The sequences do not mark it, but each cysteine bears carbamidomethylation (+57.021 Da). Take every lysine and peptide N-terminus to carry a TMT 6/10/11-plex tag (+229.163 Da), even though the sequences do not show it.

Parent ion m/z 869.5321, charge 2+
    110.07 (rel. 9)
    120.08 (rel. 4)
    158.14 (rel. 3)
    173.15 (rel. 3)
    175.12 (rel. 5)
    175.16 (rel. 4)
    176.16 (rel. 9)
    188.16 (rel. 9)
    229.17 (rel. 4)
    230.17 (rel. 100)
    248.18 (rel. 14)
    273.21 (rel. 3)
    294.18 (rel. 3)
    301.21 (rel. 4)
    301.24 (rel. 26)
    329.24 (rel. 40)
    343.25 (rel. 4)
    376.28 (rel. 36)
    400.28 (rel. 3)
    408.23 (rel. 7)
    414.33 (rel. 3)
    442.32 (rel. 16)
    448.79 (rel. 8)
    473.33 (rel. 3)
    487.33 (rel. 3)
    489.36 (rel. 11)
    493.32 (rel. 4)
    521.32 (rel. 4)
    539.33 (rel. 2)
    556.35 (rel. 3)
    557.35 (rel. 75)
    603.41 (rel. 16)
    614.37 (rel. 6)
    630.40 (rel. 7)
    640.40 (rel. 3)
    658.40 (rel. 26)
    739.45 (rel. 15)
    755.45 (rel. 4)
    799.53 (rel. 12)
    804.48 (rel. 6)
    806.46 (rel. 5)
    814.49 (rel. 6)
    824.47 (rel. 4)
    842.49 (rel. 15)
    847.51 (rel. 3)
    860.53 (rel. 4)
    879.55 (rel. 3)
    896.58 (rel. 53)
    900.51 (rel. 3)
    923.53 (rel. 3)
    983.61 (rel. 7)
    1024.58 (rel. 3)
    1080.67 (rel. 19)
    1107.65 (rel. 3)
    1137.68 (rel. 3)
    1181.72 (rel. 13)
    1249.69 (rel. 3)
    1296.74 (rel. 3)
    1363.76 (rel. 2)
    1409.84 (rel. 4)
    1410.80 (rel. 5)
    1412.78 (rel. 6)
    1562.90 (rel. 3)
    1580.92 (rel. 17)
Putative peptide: VLDTPSPPVNLK
Est. probability: 99%
Elemental formula: C74[13C]8H138N16[15N]2O22
Precursor mass error: +3.1 ppm
Matched intensity: 74%
Protein: Titin (TTN, Q8WZ42)
Protein's organism: Homo sapiens
Order not shown by the fragments: P8-V9
Interpreted peaks: 376.28: y(1); 489.36: y(2); 603.41: y(3); 799.53: y(5); 896.58: y(6); 448.79: y(6)^2+; 983.61: y(7); 1080.67: y(8); 1181.72: y(9); 1296.74: y(10); 1409.84: y(11); 329.24: b(1); 442.32: b(2); 557.35: b(3); 658.40: b(4); 755.45: b(5); 842.49: b(6); 879.55: y(6)-17; 640.40: b(4)-18; 824.47: b(6)-18; 301.24: a(1); 414.33: a(2); 630.40: a(4); 814.49: a(6); 860.53: precursor-18^2+; 294.18: int. PPV; 408.23: int. PPVN; 230.17: cleaved tag

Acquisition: The analysed material came from Homo sapiens. Recorded for this sample: run type: fraction series; material: synovial tissue; mixed groups: rheumatoid arthritis pools and osteoarthritis pools; extract: high pH reversed-phase peptide fraction. The enzyme used for digestion was trypsin. How were the spectra acquired? On Q Exactive, using HCD.